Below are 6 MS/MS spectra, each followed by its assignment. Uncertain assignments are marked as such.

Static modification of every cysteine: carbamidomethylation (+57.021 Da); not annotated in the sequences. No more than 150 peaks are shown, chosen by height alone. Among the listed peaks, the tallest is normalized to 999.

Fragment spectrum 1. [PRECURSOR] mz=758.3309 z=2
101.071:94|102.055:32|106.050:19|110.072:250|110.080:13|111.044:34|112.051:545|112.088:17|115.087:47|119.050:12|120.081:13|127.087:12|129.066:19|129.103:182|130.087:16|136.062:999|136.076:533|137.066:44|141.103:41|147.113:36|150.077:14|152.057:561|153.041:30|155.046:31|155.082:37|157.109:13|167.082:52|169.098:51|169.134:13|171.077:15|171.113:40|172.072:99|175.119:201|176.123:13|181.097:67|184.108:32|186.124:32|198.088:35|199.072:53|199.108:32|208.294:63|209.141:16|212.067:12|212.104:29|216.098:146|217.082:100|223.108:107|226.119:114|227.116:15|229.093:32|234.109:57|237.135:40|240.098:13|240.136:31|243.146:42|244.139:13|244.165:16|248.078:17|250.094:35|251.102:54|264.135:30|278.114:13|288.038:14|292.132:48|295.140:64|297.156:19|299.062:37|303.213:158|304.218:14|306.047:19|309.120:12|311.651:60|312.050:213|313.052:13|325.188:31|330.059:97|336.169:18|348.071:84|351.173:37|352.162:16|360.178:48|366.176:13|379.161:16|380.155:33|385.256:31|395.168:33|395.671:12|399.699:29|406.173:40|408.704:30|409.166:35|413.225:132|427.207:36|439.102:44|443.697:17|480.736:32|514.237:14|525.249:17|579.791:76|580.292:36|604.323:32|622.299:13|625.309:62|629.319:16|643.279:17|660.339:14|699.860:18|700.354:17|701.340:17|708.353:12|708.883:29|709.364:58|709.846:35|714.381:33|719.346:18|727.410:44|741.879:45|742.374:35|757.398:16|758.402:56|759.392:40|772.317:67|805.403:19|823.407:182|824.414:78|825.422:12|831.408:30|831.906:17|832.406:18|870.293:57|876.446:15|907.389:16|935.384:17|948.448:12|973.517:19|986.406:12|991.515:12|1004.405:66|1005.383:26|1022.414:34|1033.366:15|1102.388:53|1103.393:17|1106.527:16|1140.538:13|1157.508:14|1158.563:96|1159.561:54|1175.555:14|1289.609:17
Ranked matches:
- KNS[+79.9663]SATQDWDKR (0.80)
- anything else (0.20)
Peaks accounted for:
175.119	y1
303.213	y2
604.323	y4
719.346	y5
948.448	y7
1106.527	y9
243.146	b2
157.109	y1-H2O
701.340	y5-H2O
1175.555	y10-H3PO4
1289.609	y11-H3PO4
226.119	b2-NH3
622.299	b11-H3PO4(2+)
101.071	imm Q
112.088	imm R-NH3
176.123	y1 iso1
304.218	y2 iso1

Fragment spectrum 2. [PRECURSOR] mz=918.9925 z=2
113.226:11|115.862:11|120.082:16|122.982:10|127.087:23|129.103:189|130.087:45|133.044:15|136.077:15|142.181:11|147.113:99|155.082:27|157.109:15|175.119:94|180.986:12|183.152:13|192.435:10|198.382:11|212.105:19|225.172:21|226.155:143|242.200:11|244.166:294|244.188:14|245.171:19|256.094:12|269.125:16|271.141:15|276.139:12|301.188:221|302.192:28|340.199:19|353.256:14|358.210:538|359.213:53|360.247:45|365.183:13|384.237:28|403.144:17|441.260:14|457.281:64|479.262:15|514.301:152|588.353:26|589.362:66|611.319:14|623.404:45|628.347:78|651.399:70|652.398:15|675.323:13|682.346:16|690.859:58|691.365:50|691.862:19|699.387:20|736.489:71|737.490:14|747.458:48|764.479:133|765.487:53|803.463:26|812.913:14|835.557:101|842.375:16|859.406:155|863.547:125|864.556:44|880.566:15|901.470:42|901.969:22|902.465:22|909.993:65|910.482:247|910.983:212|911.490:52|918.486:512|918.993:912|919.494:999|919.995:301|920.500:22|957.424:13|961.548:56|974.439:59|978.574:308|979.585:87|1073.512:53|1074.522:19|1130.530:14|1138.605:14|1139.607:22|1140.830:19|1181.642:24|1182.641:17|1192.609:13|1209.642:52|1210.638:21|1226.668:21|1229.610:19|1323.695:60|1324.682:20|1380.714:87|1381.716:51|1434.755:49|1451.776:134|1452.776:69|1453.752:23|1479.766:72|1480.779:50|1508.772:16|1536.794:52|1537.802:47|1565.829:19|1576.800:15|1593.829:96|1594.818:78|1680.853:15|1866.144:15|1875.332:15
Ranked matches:
- RINGPLIVDCANGVGGPK (0.99)
Peaks accounted for:
147.113	y1
244.166	y2
301.188	y3
358.210	y4
457.281	y5
514.301	y6
628.347	y7
699.387	y8
859.406	y9
974.439	y10
1073.512	y11
1453.752	y15
1680.853	y17
384.237	b3
441.260	b4
651.399	b6
764.479	b7
863.547	b8
978.574	b9
1138.605	b10
1209.642	b11
1323.695	b12
1380.714	b13
690.859	b13(2+)
1479.766	b14
1536.794	b15
1593.829	b16
129.103	y1-H2O
130.087	y1-NH3
226.155	y2-H2O
340.199	y4-H2O
611.319	y7-NH3
682.346	y8-NH3
842.375	y9-NH3
957.424	y10-NH3
747.458	b7-NH3
961.548	b9-NH3
1192.609	b11-NH3
1576.800	b16-NH3
242.200	a2
623.404	a6
736.489	a7
835.557	a8
1451.776	a14
1565.829	a16
909.993	p-H2O(2+)
910.482	p-NH3(2+)
918.993	p(2+)
127.087	GP-CO internal
155.082	GP internal
212.105	GGP internal
269.125	NGP internal
271.141	NGV internal
403.144	CANG internal
133.044	imm C(cam)
245.171	y2 iso1
302.192	y3 iso1
359.213	y4 iso1
652.398	b6 iso1
691.365	b13(2+) iso1
691.862	b13(2+) iso2
737.490	a7 iso1
765.487	b7 iso1
864.556	b8 iso1
910.983	p-NH3(2+) iso1
911.490	p-NH3(2+) iso2
919.494	p(2+) iso1
919.995	p(2+) iso2
920.500	p(2+) iso3
979.585	b9 iso1
1074.522	y11 iso1
1210.638	b11 iso1
1381.716	b13 iso1
1452.776	a14 iso1
1480.779	b14 iso1
1537.802	b15 iso1

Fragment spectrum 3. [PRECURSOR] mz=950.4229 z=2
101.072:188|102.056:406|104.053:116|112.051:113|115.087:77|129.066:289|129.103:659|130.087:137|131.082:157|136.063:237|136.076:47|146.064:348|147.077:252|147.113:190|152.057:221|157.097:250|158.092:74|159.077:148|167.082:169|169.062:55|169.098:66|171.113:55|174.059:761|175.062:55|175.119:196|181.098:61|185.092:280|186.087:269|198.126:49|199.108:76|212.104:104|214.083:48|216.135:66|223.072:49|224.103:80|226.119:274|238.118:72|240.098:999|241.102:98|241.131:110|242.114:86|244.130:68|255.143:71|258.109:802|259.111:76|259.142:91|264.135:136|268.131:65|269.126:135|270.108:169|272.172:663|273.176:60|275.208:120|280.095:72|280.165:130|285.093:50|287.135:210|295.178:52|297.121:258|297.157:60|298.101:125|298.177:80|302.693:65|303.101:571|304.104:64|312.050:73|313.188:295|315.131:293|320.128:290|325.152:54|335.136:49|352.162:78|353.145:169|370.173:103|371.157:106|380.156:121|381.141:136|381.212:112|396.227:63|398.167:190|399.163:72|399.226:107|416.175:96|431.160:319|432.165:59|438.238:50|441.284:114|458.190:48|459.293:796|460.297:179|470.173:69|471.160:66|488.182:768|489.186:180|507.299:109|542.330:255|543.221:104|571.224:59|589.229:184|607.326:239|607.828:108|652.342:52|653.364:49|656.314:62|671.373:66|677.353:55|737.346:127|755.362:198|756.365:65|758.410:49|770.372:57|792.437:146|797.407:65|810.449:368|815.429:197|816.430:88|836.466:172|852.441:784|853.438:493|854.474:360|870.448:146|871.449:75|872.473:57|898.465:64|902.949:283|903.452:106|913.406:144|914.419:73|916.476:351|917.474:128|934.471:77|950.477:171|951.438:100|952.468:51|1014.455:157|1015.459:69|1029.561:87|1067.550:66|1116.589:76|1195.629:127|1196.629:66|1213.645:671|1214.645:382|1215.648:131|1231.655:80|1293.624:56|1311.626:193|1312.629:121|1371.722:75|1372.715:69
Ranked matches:
- [+42.0106]-MEQGTPSITGSET[+79.9663]PSKK (0.98)
Peaks accounted for:
147.113	y1
275.208	y2
459.293	y4
913.406	y8
1014.455	y9
1311.626	y12
656.314	y12(2+)
174.059	b1
303.101	b2
431.160	b3
488.182	b4
589.229	b5
129.103	y1-H2O
130.087	y1-NH3
441.284	y4-H2O
542.330	y5-H3PO4
671.373	y6-H3PO4
758.410	y7-H3PO4
815.429	y8-H3PO4
916.476	y9-H3PO4
1029.561	y10-H3PO4
1116.589	y11-H3PO4
1213.645	y12-H3PO4
607.326	y12-H3PO4(2+)
1371.722	y14-H3PO4
285.093	b2-H2O
470.173	b4-H2O
471.160	b4-NH3
571.224	b5-H2O
146.064	a1
269.126	QGT-H2O internal
280.165	PSI-H2O internal
287.135	QGT internal
295.178	PSK-H2O internal
297.121	EQG-H2O internal
298.177	PSI internal
313.188	PSK internal
315.131	EQG internal
399.226	TPSI internal
416.175	EQGT internal
101.072	imm Q
102.056	imm E
104.053	imm M
175.062	b1 iso1
304.104	b2 iso1
432.165	b3 iso1
460.297	y4 iso1
489.186	b4 iso1
607.828	y12-H3PO4(2+) iso1
816.430	y8-H3PO4 iso1
917.474	y9-H3PO4 iso1
1015.459	y9 iso1
1214.645	y12-H3PO4 iso1
1215.648	y12-H3PO4 iso2
1312.629	y12 iso1
1372.715	y14-H3PO4 iso1

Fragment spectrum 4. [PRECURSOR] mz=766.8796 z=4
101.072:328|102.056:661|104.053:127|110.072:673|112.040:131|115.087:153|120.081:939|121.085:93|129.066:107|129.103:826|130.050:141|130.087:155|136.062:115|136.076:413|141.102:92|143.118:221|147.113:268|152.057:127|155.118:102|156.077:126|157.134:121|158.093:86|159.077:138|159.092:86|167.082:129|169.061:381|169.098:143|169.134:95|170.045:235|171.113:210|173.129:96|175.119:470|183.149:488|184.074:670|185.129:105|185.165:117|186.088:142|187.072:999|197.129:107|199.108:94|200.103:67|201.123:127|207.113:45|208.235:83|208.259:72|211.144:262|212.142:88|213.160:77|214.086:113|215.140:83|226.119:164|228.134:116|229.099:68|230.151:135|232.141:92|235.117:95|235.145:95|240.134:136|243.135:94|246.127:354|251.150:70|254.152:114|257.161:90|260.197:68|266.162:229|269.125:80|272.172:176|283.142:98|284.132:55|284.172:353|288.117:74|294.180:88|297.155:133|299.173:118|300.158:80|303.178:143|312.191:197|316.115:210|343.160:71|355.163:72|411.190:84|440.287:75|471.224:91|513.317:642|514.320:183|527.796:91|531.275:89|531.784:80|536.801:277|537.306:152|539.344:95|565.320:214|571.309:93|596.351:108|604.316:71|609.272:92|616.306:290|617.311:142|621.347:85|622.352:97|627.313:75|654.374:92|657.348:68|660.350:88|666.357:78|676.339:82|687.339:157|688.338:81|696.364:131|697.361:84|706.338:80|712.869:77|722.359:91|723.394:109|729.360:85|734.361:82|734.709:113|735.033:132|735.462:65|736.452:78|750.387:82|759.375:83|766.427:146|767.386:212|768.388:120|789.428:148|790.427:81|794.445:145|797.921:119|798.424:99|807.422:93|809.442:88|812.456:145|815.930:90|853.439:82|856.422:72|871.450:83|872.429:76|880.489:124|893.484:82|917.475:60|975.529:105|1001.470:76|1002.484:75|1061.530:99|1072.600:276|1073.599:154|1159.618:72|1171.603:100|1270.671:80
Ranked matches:
- [+42.0106]-SGEPLTKVDSAVQGLEATS[+79.9663]PPKESHIHK (0.75)
- [+42.0106]-SGEPLTKVDS[+79.9663]AVQGLEATSPPKESHIHK (0.10)
- anything else (0.15)
The peaks do not settle the modification site.
Peaks accounted for (top candidate):
147.113	y1
284.172	y2
621.347	y5
750.387	y6
975.529	y8
1072.600	y9
536.801	y9(2+)
706.338	y12(2+)
471.224	y12(3+)
130.050	b1
187.072	b2
316.115	b3
129.103	y1-H2O
130.087	y1-NH3
266.162	y2-H2O
604.316	y5-NH3
527.796	y9-H2O(2+)
571.309	y10-H3PO4(2+)
657.348	y12-H3PO4(2+)
169.061	b2-H2O
102.056	a1
159.077	a2
288.117	a3
294.180	PLT-H2O internal
299.173	AVQ internal
300.158	GLE internal
312.191	PLT internal
440.287	PLTK internal
676.339	PPKESH internal
101.072	imm Q
110.072	imm H
537.306	y9(2+) iso1
1073.599	y9 iso1

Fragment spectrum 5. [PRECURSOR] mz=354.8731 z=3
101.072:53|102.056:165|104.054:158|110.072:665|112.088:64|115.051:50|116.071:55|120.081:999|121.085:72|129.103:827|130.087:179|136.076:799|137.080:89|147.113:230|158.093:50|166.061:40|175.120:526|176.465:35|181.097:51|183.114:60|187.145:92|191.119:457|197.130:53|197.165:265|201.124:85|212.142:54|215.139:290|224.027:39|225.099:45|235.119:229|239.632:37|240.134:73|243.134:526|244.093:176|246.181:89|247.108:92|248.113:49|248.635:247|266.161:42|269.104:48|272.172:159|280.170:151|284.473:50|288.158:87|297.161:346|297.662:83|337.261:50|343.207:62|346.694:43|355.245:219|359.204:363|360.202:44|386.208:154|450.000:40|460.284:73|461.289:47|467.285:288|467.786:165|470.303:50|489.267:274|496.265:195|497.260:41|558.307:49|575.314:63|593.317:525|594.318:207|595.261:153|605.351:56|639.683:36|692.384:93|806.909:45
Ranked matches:
- KLEVPHSPR (0.99)
Peaks accounted for:
175.120	y1
272.172	y2
359.204	y3
496.265	y4
248.635	y4(2+)
593.317	y5
297.161	y5(2+)
692.384	y6
346.694	y6(2+)
470.303	b4
158.093	y1-NH3
239.632	y4-H2O(2+)
288.158	y5-H2O(2+)
102.056	imm E
110.072	imm H
112.088	imm R-NH3
297.662	y5(2+) iso1
594.318	y5 iso1

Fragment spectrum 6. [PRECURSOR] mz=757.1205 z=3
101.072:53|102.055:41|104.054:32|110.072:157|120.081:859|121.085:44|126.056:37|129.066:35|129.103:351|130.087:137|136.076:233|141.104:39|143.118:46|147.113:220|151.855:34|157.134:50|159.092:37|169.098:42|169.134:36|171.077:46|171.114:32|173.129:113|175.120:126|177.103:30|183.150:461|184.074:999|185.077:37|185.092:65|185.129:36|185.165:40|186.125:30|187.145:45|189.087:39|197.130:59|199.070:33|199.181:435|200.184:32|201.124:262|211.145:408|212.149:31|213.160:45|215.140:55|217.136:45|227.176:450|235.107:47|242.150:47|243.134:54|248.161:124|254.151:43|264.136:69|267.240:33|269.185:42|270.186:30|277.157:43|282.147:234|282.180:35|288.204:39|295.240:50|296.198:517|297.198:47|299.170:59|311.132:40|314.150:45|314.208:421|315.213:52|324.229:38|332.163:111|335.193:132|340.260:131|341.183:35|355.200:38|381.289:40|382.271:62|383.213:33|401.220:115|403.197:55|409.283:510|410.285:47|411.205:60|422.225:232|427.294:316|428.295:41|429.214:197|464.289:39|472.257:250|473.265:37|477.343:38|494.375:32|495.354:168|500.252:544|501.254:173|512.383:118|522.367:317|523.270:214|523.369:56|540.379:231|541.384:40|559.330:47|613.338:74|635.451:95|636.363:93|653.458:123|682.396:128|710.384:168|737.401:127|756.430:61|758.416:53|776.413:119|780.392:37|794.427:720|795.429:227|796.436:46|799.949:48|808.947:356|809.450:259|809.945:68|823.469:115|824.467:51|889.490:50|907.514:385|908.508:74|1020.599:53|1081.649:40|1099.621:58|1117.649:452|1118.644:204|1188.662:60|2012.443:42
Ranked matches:
- LLSLLLPPSFAPLIGTLTSSTK (0.99)
Peaks accounted for:
147.113	y1
248.161	y2
335.193	y3
422.225	y4
523.270	y5
636.363	y6
737.401	y7
794.427	y8
907.514	y9
1020.599	y10
1117.649	y11
559.330	y11(2+)
1188.662	y12
808.947	y16(2+)
227.176	b2
314.208	b3
427.294	b4
540.379	b5
653.458	b6
1081.649	b10
129.103	y1-H2O
130.087	y1-NH3
159.092	y3-H2O(2+)
776.413	y8-H2O
889.490	y9-H2O
1099.621	y11-H2O
799.949	y16-H2O(2+)
296.198	b3-H2O
409.283	b4-H2O
522.367	b5-H2O
635.451	b6-H2O
199.181	a2
512.383	a5
141.104	AP-CO internal
143.118	IG-CO internal
169.098	AP internal
171.077	TS-H2O internal
171.114	IG internal
173.129	LS-CO internal
183.150	LP-CO internal
185.092	PS internal
187.145	TL-CO internal
189.087	TS internal
197.130	TL-H2O internal
201.124	LS internal
211.145	LP internal
215.140	TL internal
235.107	SF internal
264.136	PPS-H2O internal
282.147	PPS internal
282.180	APL internal
314.150	PSF-H2O internal
324.229	LLP internal
332.163	PSF internal
340.260	LLL internal
403.197	PSFA internal
429.214	PPSF internal
500.252	PPSFA internal
613.338	PSFAPL internal
120.081	imm F
121.085	imm F iso1
200.184	a2 iso1
212.149	LP internal iso1
297.198	b3-H2O iso1
315.213	b3 iso1
410.285	b4-H2O iso1
428.295	b4 iso1
501.254	PPSFA internal iso1
523.369	b5-H2O iso1
541.384	b5 iso1
795.429	y8 iso1
796.436	y8 iso2
809.450	y16(2+) iso1
809.945	y16(2+) iso2
1118.644	y11 iso1

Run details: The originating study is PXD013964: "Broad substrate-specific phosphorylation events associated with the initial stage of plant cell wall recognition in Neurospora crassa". The material is from Neurospora crassa. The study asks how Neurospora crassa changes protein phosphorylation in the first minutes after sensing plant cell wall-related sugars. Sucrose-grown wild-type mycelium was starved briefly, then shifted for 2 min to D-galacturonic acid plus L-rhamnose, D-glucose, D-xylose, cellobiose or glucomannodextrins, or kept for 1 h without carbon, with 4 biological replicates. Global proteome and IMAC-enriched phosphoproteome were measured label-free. Peptides were generated by digestion with trypsin. The measurements were made on Q Exactive.